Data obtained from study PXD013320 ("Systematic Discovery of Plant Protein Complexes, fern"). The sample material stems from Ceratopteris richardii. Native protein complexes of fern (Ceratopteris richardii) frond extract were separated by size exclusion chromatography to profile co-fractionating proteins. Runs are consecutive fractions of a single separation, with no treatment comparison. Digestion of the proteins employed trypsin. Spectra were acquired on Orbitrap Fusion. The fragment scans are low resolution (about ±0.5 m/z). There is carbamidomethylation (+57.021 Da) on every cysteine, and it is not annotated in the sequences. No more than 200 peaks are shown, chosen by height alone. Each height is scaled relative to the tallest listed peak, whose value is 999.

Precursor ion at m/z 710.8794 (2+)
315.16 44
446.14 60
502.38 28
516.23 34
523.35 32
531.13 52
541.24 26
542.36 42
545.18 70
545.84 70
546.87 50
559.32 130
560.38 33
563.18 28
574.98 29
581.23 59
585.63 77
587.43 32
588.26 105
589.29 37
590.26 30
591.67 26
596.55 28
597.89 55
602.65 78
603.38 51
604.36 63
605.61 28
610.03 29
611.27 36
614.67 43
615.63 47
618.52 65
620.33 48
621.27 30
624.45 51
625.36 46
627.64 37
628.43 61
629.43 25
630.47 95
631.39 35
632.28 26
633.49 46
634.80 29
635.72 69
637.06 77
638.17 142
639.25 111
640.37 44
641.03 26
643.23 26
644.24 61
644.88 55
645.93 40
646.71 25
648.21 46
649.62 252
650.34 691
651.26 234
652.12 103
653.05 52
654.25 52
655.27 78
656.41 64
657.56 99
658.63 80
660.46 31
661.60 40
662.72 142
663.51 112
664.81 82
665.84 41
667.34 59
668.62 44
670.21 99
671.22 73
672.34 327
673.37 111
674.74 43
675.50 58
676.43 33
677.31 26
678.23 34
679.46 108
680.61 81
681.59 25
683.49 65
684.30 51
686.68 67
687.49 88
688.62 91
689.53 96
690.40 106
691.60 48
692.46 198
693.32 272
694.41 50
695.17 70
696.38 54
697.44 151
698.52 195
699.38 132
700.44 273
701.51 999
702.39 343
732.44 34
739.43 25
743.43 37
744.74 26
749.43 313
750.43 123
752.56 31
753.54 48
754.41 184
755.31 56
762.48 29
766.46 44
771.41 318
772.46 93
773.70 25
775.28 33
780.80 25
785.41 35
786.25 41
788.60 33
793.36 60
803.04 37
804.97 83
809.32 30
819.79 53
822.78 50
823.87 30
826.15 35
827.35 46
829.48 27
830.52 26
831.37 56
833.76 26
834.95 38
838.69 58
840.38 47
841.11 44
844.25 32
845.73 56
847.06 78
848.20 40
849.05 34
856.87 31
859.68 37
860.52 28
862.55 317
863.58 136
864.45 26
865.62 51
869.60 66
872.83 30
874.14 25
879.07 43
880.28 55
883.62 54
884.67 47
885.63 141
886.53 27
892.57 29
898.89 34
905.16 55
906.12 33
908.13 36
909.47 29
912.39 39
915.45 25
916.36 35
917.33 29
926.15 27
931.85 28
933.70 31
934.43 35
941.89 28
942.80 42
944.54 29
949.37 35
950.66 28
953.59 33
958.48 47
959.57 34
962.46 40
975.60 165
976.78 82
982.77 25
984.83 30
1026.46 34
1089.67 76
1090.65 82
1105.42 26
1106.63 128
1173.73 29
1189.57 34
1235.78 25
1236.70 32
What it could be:
#1 NAEMLLVPSAFTK 0.99
Theoretical neutral mass: 1419.7432 Da | Error: +0.7 ppm | Matched intensity: 32% | Backbone bonds with an ion: 5 of 12 | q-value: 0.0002 | Protein: CN hydrolase domain-containing protein (KP509_15G033700, A0A8T2T2B6) | Position in protein: 212-224 | Organism: Ceratopteris richardii | Observed mass: 1419.744 Da
Assigned peaks:
701.51  precursor-H2O++
650.34  y6
672.34  b6
771.41  b7
862.55  y8
749.43  y7
651.26  y6 13C
754.41  b7-NH3
975.60  y9
863.58  y8 13C
559.32  b5
1106.63  y10
750.43  y7 13C
673.37  b6 13C
772.46  b7 13C
976.78  y9 13C
655.27  b6-NH3
446.14  b4
755.31  b7-NH3 13C
315.16  b3
560.38  b5 13C
541.24  b5-H2O